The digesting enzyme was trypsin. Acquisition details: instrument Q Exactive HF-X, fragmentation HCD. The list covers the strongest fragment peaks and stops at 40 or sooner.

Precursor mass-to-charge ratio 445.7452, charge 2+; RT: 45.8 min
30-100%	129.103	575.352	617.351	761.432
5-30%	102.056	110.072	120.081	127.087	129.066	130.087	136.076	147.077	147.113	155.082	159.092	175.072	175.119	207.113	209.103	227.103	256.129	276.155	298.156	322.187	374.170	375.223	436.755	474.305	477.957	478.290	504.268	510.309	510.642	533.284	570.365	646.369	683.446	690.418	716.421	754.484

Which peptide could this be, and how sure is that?
SSVLEVEK
Estimated confidence: very strong, 99%

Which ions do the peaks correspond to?
102.056 is immonium E, 129.103 is y1-18, 130.087 is y1-17, 147.077 is a2, 147.113 is y1, 175.072 is b2, 256.129 is b3-18, 276.155 is y2, 375.223 is y3, 504.268 is y4, 617.351 is y5, 716.421 is y6
Apparently also in the isolation window: HAIPNLVK, 2+, precursor 446.28. Ions: 209.103 is b2, 322.187 is b3, 533.284 is b5, 570.365 is y5, 646.369 is b6, 683.446 is y6, 754.484 is y7